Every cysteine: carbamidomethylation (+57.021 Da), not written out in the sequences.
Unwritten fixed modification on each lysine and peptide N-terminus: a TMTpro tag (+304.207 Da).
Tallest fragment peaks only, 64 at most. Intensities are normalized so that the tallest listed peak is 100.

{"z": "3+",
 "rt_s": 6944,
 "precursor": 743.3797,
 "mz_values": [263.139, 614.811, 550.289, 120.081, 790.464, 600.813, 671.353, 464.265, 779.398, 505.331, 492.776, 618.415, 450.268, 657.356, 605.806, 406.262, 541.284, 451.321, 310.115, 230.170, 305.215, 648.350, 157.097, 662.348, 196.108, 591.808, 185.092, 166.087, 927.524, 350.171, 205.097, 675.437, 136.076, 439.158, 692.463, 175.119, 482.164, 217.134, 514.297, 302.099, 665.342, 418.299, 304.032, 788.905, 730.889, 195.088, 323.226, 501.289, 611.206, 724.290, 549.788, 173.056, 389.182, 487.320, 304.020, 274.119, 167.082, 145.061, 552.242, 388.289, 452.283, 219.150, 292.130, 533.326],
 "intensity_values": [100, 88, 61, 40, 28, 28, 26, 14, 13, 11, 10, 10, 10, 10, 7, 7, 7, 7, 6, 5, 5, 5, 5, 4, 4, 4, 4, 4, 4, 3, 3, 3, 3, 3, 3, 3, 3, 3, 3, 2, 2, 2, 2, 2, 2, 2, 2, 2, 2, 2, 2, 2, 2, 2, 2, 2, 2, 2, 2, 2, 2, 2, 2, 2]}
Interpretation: TVIGDHGDELFSVFGSPF, 50%; else TVIGDHGDEIFSVFGSPF, 50%
The sequence fits with Ile and with Leu.
Measured neutral mass: 2227.117 Da
Annotated peaks, assuming the first: 120.081 imm(F) | 145.061 internal-GS | 157.097 internal-SP-CO | 166.087 y1 | 167.082 internal-SP-H2O | 173.056 internal-GD | 185.092 internal-SP | 195.088 internal-HG | 205.097 internal-FG | 263.139 y2 | 274.119 internal-FGS-H2O | 292.130 internal-FGS | 302.099 internal-GDE | 305.215 cleaved tag | 310.115 internal-GDH | 350.171 y3 | 389.182 y4-H2O | 406.262 b1 | 439.158 internal-HGDE | 464.265 b6²⁺ | 487.320 b2-H2O | 492.776 b7²⁺ | 505.331 b2 | 541.284 b8-H2O²⁺ | 550.289 b8²⁺ | 605.806 b9-H2O²⁺ | 614.811 b9²⁺ | 618.415 b3 | 662.348 b10-H2O²⁺ | 671.353 b10²⁺ | 675.437 b4 | 779.398 b12-H2O²⁺ | 790.464 b5 | 927.524 b6

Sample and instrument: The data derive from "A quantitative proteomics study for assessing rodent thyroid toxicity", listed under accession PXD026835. The sample was prepared from Rattus norvegicus. Proteins were cut into peptides with trypsin. Instrument = Q Exactive HF; fragmentation = HCD.